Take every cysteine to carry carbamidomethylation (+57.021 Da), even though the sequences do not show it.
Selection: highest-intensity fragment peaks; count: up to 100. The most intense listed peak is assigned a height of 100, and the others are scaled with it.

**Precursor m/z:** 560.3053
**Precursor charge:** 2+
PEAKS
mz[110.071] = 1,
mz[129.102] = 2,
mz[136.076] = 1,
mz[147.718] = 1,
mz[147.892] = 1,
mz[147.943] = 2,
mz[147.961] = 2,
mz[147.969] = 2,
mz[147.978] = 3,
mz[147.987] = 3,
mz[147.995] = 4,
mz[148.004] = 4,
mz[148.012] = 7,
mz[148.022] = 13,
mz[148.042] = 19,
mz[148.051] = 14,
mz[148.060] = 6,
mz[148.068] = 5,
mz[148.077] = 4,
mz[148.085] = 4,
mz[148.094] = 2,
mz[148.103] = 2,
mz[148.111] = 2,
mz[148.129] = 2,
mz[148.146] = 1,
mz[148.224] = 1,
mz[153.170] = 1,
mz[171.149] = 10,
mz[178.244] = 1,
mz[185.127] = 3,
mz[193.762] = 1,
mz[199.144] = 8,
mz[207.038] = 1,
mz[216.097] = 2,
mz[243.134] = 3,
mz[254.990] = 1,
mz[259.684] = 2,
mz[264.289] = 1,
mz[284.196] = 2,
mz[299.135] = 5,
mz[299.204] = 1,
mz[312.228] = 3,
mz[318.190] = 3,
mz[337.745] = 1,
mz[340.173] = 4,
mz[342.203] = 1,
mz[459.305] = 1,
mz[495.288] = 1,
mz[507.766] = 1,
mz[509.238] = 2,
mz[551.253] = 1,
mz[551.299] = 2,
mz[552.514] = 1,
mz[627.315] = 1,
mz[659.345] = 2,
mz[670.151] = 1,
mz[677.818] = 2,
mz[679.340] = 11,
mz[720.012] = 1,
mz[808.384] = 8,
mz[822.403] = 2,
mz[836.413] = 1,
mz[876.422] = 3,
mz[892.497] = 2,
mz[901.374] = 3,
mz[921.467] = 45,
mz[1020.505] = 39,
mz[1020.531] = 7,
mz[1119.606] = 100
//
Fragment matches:
immonium H	110.071
a(2)	171.149
y(1)	185.127
b(2)	199.144
y(2)	284.196
b(3)	312.228
y(5)^2	340.173
int(VLE)	342.203
int(LEHE)	509.238
precursor-H2O^2	551.299
y(5)	679.340
y(6)	808.384
b(7)	836.413
y(7)	921.467
y(8)	1020.531
precursor	1119.606
Call: VVLEHEEVR[Label:13C(6)15N(4)], firm, 99%
Formula: C42[13C]6H80N10[15N]4O16
Calculated mass: 1118.5959 Da
Intensity explained: 52%
Organism: Homo sapiens
Order not fixed by the main ion series: H5-E7

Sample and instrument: The specimen is from Homo sapiens. The sample: strain: Jurkat T cells with heavy-labelled Raji B cells; material: PD-1-OST affinity-purified complexes from cell lysate; extract: Strep-Tactin affinity purification. Digested with trypsin. Data were collected on Orbitrap Fusion Lumos. Charge deconvolution was applied to those fragments whose charge was readable.